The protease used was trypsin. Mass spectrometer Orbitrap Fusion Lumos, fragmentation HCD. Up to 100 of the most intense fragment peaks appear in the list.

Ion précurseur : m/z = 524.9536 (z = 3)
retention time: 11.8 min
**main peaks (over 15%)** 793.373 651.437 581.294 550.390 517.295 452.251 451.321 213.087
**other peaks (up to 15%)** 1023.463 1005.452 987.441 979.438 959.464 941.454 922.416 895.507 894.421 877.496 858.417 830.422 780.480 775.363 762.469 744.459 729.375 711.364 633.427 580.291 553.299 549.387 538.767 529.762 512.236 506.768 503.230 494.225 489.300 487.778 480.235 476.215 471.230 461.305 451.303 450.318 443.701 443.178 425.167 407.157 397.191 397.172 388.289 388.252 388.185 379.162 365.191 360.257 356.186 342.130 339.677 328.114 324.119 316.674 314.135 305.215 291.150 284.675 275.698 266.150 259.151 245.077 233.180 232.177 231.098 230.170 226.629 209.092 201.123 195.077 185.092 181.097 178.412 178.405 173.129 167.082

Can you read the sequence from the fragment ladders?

The uncharged mass of the precursor at m/z 524.9536 (3+) is 1571.839 Da.

Stepping through the y ions from the C-terminus, beginning from water plus a proton (19.018):
y1 451.321: +432.303 = K(+304.21)
y2 550.390: +99.069 = V
y3 651.437: +101.047 = T
y4 780.480: +129.043 = E
y5 895.507: +115.027 = D
Step from the final y ion to the whole peptide (MH+): 677.34 = a stretch that the mass alone does not identify

b series from the N-terminal end, starting value H+ (1.007):
b1 452.251: +451.244 = M(+15.99) with the terminal +304.21
b2 581.294: +129.043 = E
b4 793.373: +212.079 = a gap that may be D + P (this step gives no order)
b5 922.416: +129.043 = E
b6 1023.463: +101.047 = T
MH+ less water exceeds the last b ion by 531.37, corresponding to a gap that may be K(+304.21) + V (this step gives no order)

Joining the ladders at b 581.294 and y 895.507: 97.05 = P

Result: [+304.2071]-M[+15.9949]EPDETVK[+304.2071], 1571.836 Da (calculated).

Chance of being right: 0.99
What each peak is: [(173.129, "internal TV-CO"), (185.092, "internal PD-CO"), (201.123, "internal TV"), (213.087, "internal PD"), (231.098, "internal ET"), (245.077, "internal DE"), (275.698, "y2++"), (305.215, "cleaved tag"), (324.119, "internal EPD-H2O"), (342.130, "internal EPD"), (443.178, "internal PDET"), (451.321, "y1"), (452.251, "b1"), (487.778, "y6-H2O++"), (517.295, "b2-CH4SO"), (550.390, "y2"), (553.299, "a2"), (581.294, "b2"), (633.427, "y3-H2O"), (651.437, "y3"), (729.375, "b4-CH4SO"), (762.469, "y4-H2O"), (775.363, "b4-H2O"), (780.480, "y4"), (793.373, "b4"), (858.417, "b5-CH4SO"), (877.496, "y5-H2O"), (894.421, "a5"), (895.507, "y5"), (922.416, "b5"), (959.464, "b6-CH4SO"), (1005.452, "b6-H2O"), (1023.463, "b6")]